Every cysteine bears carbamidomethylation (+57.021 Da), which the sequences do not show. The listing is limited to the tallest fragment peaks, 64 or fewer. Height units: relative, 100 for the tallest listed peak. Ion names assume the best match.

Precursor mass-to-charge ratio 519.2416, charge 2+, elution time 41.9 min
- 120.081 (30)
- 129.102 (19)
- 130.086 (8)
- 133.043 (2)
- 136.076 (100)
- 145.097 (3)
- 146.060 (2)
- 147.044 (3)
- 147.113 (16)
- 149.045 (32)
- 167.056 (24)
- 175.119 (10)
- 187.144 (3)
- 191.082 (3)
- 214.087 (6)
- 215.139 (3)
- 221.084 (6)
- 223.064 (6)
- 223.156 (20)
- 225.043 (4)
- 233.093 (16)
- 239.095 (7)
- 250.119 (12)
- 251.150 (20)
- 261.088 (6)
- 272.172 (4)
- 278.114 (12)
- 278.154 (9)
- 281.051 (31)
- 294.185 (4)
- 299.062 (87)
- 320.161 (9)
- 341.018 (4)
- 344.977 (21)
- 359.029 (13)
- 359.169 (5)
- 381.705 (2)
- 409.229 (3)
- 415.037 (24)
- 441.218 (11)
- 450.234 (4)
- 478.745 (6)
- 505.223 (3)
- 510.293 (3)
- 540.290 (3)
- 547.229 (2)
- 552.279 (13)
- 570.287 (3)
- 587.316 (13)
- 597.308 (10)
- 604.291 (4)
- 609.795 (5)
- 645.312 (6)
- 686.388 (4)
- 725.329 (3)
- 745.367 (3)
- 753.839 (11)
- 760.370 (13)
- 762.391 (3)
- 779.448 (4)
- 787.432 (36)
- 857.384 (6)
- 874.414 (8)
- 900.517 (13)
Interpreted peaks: 147.113 y1 +K, 278.154 y2 +M, 441.218 y3 +Y, 540.290 y4 +V, 597.308 y5 +G, 760.370 y6 +Y, 874.414 y7 +N, 278.114 b2 +YN, 129.102 y1-H2O, 130.086 y1-NH3, 857.384 y7-NH3, 261.088 b2-NH3, 250.119 a2, 320.161 int. YGV, 136.076 Y immonium
Candidate peptides:
* YNYGVYMK	secure
Modified residues: none; Matched intensity: 31%; Organism: Dicentrarchus labrax
Probable co-eluting peptide: HLTVPVSER (2+, m/z 519.29): 175.119 y1, 251.150 b2, 587.316 y5, 686.388 y6, 787.432 y7, 900.517 y8

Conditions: Sample source (organism): Dicentrarchus labrax. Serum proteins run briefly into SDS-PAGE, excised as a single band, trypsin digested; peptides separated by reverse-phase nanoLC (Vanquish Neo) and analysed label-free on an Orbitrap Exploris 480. Recorded for this sample: material: blood serum. Digest: trypsin. The experiment used Orbitrap Exploris 480 as its mass spectrometer.